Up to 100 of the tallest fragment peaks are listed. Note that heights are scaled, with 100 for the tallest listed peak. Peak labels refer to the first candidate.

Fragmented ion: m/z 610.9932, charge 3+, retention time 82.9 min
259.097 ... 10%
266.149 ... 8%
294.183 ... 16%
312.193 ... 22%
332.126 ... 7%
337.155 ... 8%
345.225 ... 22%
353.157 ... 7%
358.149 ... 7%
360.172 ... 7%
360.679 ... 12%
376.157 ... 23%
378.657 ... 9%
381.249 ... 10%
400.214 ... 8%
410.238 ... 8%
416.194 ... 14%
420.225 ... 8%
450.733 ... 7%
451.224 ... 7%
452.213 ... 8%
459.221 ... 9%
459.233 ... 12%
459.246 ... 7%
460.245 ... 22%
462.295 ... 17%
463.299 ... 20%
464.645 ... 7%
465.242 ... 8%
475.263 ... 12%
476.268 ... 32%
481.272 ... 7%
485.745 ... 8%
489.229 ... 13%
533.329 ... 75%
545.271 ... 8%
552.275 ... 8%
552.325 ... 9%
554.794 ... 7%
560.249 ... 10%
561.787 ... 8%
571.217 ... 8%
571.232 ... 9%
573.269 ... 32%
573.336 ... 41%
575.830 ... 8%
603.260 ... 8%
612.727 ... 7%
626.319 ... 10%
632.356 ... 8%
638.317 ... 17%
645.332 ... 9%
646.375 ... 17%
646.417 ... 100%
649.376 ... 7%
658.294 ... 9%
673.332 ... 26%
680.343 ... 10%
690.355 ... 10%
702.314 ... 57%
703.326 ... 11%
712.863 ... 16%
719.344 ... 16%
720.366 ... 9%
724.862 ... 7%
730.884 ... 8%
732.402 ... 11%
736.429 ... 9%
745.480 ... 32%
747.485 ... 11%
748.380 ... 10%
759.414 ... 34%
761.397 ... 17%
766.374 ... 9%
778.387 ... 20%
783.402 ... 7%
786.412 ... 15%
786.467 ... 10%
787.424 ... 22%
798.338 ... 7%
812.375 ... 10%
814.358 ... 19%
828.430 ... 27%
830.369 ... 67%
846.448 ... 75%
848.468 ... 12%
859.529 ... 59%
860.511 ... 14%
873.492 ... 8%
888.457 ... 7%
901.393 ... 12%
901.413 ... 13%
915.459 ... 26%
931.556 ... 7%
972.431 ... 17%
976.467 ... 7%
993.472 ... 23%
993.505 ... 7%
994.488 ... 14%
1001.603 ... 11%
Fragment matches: 459.233 -> b4, 462.295 -> y4, 533.329 -> y5, 573.269 -> b6, 646.417 -> y6, 702.314 -> b7, 745.480 -> y7, 812.375 -> b8-H2O, 830.369 -> b8, 859.529 -> y8, 901.413 -> b9, 972.431 -> b10, 1001.603 -> y10
Peptide matches: {"(+27.99)-ISVMGGEQAANVLATITK": "80%", "IS(+27.99)VMGGEQAANVLATITK": "5%"}
Localization is not certain.
Source protein: Methylcrotonoyl-CoA carboxylase beta chain, mitochondrial (MCCC2, Q9HCC0)
Location: 470-487

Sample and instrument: Species of origin: Homo sapiens. Enzyme: trypsin. Acquisition instrument: timsTOF Pro.